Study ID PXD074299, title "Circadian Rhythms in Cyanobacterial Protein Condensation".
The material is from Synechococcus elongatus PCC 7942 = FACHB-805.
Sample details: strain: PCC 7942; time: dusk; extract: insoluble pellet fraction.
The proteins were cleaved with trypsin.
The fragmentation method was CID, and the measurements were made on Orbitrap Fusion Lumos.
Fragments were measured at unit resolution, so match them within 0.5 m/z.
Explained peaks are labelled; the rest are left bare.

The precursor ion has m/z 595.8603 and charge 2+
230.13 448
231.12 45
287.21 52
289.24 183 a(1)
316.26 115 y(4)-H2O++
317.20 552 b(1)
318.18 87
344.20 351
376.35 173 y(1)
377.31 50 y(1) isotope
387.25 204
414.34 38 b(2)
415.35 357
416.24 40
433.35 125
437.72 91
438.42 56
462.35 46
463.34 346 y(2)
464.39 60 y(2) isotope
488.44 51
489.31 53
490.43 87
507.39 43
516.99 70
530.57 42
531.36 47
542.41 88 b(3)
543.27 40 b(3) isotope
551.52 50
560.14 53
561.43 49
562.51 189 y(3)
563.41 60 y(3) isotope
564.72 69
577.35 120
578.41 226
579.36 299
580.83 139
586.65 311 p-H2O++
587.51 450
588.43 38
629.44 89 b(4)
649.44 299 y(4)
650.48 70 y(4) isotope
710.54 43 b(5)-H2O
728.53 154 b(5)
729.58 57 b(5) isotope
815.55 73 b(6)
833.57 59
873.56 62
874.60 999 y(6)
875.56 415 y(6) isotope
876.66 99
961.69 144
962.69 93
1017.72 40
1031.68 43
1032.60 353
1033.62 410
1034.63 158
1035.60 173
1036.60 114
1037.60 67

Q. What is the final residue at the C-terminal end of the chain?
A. Lysine, K.

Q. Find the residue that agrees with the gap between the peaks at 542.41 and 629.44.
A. Observed 87.03, residue mass 87.03, matched to serine (S).

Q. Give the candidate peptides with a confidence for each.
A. [TMT6plex]-SPQSVSK[TMT6plex]
Conf.: secure, 99%

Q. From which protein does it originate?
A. Phospholipid/glycerol acyltransferase (Synpcc7942_1295, Q31NP4), residues 405 to 411 (not unique: other genes encoding it, 1).

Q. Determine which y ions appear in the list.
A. y1, y2, y3, y4 and y6.